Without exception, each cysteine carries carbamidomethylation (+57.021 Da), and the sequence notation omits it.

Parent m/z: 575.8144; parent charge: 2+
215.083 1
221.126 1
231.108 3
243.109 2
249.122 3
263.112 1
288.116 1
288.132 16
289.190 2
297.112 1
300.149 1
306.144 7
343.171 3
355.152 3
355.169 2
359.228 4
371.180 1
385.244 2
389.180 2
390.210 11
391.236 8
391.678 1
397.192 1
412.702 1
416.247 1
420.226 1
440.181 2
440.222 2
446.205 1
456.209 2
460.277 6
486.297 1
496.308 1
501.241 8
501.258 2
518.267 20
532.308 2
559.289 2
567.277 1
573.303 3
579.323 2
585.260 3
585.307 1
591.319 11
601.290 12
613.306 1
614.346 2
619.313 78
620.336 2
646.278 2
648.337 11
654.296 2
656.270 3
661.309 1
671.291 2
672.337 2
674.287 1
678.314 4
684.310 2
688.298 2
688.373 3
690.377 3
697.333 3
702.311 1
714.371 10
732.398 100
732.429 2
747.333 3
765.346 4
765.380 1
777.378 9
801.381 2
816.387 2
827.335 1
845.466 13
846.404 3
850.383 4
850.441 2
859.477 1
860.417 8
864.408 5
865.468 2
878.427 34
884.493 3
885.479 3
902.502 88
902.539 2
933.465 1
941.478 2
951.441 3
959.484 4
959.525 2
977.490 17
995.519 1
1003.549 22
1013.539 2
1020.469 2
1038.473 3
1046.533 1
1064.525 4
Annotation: y(4) = 390.210, y(5) +Q = 518.267, y(6) +T = 619.313, y(7) +I = 732.398, y(9) +GI = 902.502, y(10) +T = 1003.549, b(2) +FT = 249.122, b(3) +G = 306.144, b(5) +II = 532.308, y(5)-NH3 = 501.241, y(9)-H2O = 884.493, y(9)-NH3 = 885.479, b(3)-H2O = 288.132, b(10)-NH3 = 959.484, a(2) = 221.126, internal-TGII = 385.244
Matches:
1. FTGIITQGASR	very high
Elemental formula: C50H83N15O16
Theoretical neutral mass: 1149.6142 Da
Precursor error: +0.0 ppm
Share of listed intensity explained: 56%
Backbone bonds with an ion: 7 of 10
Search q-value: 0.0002
Observed mass: 1149.614 Da

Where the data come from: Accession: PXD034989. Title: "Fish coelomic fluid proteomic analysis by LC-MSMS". The proteins were cleaved with trypsin. Instrument of acquisition: timsTOF Pro.